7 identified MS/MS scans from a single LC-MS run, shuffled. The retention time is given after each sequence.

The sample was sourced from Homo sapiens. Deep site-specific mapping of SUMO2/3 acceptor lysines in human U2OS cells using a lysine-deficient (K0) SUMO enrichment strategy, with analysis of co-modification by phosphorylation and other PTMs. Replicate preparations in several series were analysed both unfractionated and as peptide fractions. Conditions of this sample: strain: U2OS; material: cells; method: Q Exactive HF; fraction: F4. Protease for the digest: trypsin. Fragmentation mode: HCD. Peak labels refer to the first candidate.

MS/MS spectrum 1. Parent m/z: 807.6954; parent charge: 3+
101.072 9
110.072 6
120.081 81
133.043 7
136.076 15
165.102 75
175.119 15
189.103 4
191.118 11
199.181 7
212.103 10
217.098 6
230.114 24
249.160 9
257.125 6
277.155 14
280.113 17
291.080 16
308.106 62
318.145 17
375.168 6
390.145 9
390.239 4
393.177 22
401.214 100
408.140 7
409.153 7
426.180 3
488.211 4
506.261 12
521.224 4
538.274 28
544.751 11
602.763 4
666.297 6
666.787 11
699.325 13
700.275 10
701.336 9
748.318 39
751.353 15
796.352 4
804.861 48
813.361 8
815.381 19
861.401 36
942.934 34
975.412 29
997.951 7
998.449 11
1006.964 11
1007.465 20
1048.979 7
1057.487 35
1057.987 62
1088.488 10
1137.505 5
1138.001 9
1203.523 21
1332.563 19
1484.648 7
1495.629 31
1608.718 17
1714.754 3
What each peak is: {"101.072": "imm(Q)", "110.072": "imm(H)", "120.081": "imm(F)", "133.043": "imm(C(cam))", "136.076": "imm(Y)", "175.119": "y1+", "212.103": "internal TQ-H2O", "230.114": "internal TQ", "249.160": "internal YI-CO", "277.155": "internal YI", "280.113": "a2+", "308.106": "b2+", "375.168": "internal TQY-H2O", "390.145": "internal C(cam)TQ", "390.239": "internal YII", "393.177": "internal TQY", "401.214": "y3+", "408.140": "internal YED", "409.153": "b3+", "488.211": "y7++", "506.261": "internal TQYI", "521.224": "internal IYED", "538.274": "y4+", "544.751": "y8++", "666.787": "y10++", "700.275": "b5+", "701.336": "y5+", "748.318": "y11++", "796.352": "y12-NH3++", "804.861": "y12++", "813.361": "b6+", "815.381": "y6+", "861.401": "y13++", "942.934": "y14++", "975.412": "y7+", "997.951": "y15-H2O++", "998.449": "y15-NH3++", "1006.964": "y15++", "1007.465": "y15++ isotope", "1048.979": "y16-NH3++", "1057.487": "y16++", "1057.987": "y16++ isotope", "1088.488": "y8+", "1137.505": "y17++", "1138.001": "y17++ isotope", "1203.523": "y9+", "1332.563": "y10+", "1495.629": "y11+", "1608.718": "y12+"}
Likeliest peptide: FC(cam)TQYIIYEDLC(cam)NYHPER
Chance of being right: 99%
RT (min): 60.4

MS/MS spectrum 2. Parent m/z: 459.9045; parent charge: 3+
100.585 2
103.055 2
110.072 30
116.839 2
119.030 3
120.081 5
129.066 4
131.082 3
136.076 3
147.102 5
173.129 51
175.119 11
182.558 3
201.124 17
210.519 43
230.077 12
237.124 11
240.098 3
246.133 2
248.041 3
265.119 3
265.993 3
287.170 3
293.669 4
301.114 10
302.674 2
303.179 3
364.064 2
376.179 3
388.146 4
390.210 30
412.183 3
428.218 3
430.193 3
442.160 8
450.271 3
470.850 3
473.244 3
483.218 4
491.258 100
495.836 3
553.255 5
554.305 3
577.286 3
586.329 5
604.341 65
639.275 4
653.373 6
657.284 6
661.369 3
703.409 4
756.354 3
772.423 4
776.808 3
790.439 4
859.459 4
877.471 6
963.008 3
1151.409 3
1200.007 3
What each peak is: {"173.129": "a2+", "175.119": "y1+", "201.124": "b2+", "230.077": "internal ND", "237.124": "y4-H2O++", "246.133": "y4++", "287.170": "a3+", "293.669": "y5-H2O++", "301.114": "internal NDA", "302.674": "y5++", "303.179": "y2+", "388.146": "internal NDAS", "390.210": "y3+", "412.183": "b4-H2O+", "430.193": "b4+", "473.244": "y4-H2O+", "483.218": "b5-H2O+", "491.258": "y4+", "586.329": "y5-H2O+", "604.341": "y5+", "657.284": "b7-H2O+", "703.409": "y6+", "756.354": "b8-H2O+", "772.423": "y7-H2O+", "790.439": "y7+", "859.459": "y8-H2O+", "877.471": "y8+"}
Likeliest peptide: SINDASSVLTSQR
Chance of being right: 99%
RT (min): 34.6

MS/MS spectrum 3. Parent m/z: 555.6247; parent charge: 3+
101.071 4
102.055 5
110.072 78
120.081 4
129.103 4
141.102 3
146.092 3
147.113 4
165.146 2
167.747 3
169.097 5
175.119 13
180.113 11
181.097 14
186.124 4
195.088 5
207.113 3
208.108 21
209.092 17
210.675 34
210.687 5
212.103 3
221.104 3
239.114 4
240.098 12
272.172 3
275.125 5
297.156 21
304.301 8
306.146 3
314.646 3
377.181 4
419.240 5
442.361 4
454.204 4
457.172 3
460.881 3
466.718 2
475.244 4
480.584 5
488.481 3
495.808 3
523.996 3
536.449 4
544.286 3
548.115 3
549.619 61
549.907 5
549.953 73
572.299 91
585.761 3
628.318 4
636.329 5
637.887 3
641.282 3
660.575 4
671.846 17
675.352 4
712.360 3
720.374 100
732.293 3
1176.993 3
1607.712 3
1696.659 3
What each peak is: {"101.071": "a1+", "102.055": "imm(E)", "120.081": "imm(F)", "141.102": "internal PA-CO", "169.097": "internal PA", "175.119": "y1+", "208.108": "b2-H2O+", "209.092": "b2-NH3+", "272.172": "y2+", "297.156": "internal PAQ", "306.146": "b3-NH3+", "377.181": "b4-NH3+", "419.240": "y3+", "475.244": "y8++", "480.584": "y13+++", "549.619": "parent-H2O+++", "549.953": "parent-H2O+++ isotope", "572.299": "y10++", "636.329": "y11++", "671.846": "y12++", "720.374": "y13++"}
Likeliest peptide: QPPAQPPRTGSEFPR
Chance of being right: 99%
RT (min): 25.9

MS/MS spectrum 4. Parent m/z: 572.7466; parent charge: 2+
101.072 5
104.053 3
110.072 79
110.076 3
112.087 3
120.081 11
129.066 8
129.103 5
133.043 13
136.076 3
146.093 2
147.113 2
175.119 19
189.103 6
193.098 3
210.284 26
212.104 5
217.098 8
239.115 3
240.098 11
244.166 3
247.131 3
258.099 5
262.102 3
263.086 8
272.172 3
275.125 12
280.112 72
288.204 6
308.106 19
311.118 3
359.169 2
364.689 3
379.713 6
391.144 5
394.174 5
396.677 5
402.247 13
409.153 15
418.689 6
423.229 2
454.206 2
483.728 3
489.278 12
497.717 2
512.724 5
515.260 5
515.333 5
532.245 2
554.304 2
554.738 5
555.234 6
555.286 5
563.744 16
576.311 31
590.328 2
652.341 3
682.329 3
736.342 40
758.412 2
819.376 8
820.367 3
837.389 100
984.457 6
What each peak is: {"112.087": "imm(R-NH3)", "120.081": "imm(F)", "133.043": "a1+", "175.119": "y1+", "280.112": "a2+", "288.204": "y2+", "308.106": "b2+", "391.144": "b3-H2O+", "402.247": "y3+", "409.153": "b3+", "483.728": "y8-H2O++", "489.278": "y4+", "563.744": "parent-H2O++", "576.311": "y5+", "736.342": "y6+", "819.376": "y7-H2O+", "820.367": "y7-NH3+", "837.389": "y7+", "984.457": "y8+"}
Likeliest peptide: C(cam)FTC(cam)SSNLR
Chance of being right: 99%
RT (min): 23.0

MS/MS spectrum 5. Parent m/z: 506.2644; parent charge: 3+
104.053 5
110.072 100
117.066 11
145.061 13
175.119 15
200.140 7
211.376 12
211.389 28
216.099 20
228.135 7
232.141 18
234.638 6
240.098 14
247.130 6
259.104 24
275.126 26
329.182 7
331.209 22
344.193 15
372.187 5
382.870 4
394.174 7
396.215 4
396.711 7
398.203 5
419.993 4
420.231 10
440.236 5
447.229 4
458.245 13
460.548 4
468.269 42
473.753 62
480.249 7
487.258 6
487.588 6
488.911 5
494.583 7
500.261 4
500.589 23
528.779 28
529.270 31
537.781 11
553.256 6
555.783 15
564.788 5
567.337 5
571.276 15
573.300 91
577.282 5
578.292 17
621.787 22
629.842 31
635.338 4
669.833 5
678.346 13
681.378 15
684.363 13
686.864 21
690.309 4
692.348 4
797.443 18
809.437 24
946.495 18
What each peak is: {"110.072": "imm(H)", "117.066": "a2+", "145.061": "b2+", "175.119": "y1+", "200.140": "internal NL-CO", "228.135": "internal NL", "232.141": "y2+", "234.638": "y4++", "259.104": "b3+", "331.209": "y3+", "344.193": "a4+", "372.187": "b4+", "396.711": "y7-NH3++", "420.231": "y11+++", "458.245": "y12+++", "468.269": "y4+", "473.753": "y8++", "487.258": "y13+++", "487.588": "y13+++ isotope", "500.261": "parent-H2O+++", "500.589": "parent-NH3+++", "529.270": "y9-NH3++", "537.781": "y9++", "564.788": "y10-NH3++", "567.337": "y5+", "573.300": "y10++", "629.842": "y11++", "678.346": "y12-NH3++", "681.378": "y6+", "686.864": "y12++", "809.437": "y7+", "946.495": "y8+"}
Likeliest peptide: GSNLAQHQNVHVGR
Chance of being right: 99%
RT (min): 14.8

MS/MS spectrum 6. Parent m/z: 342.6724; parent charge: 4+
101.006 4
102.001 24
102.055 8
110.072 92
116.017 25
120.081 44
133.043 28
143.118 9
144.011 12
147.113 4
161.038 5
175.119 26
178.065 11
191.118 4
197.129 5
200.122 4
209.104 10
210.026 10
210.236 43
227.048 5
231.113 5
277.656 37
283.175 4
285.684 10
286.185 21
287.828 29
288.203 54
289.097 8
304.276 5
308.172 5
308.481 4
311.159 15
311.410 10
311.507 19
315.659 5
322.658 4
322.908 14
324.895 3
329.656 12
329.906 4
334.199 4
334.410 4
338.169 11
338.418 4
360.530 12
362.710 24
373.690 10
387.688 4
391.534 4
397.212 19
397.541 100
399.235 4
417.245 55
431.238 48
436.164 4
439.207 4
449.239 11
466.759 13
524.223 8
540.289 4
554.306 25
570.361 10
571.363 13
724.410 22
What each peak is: {"102.055": "imm(E)", "110.072": "imm(H)", "120.081": "imm(F)", "133.043": "a1+", "175.119": "y1+", "200.122": "y3-H2O++", "209.104": "internal AH", "277.656": "y4++", "287.828": "y7+++", "288.203": "y2+", "289.097": "b2+", "308.172": "internal HGI", "311.507": "y8+++", "334.199": "y5++", "338.169": "parent-H2O++++", "338.418": "parent-NH3++++", "360.530": "y9+++", "362.710": "y6++", "399.235": "y3-H2O+", "417.245": "y3+", "431.238": "y7++", "436.164": "b3+", "466.759": "y8++", "540.289": "y9++", "554.306": "y4+", "724.410": "y6+"}
Likeliest peptide: C(cam)QFAHGIHELR
Chance of being right: 99%
RT (min): 24.6

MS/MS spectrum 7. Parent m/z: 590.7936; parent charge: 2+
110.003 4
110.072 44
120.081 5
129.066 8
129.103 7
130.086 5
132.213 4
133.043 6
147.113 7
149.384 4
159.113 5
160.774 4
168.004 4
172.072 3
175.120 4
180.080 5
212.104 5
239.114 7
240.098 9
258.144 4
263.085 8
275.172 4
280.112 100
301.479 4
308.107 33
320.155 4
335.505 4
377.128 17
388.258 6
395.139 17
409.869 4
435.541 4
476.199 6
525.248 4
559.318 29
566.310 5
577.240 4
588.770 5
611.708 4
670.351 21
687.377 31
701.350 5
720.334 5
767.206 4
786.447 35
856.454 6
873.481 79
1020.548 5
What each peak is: {"120.081": "imm(F)", "129.103": "y1-H2O+", "130.086": "y1-NH3+", "133.043": "a1+", "147.113": "y1+", "172.072": "internal GN", "258.144": "y2-NH3+", "275.172": "y2+", "280.112": "a2+", "308.107": "b2+", "377.128": "b3-H2O+", "388.258": "y3+", "395.139": "b3+", "476.199": "b4-H2O+", "559.318": "y5+", "670.351": "y6-NH3+", "687.377": "y6+", "786.447": "y7+", "856.454": "y8-NH3+", "873.481": "y8+", "1020.548": "y9+"}
Likeliest peptide: C(cam)FSVQGNLQK
Chance of being right: 99%
RT (min): 30.6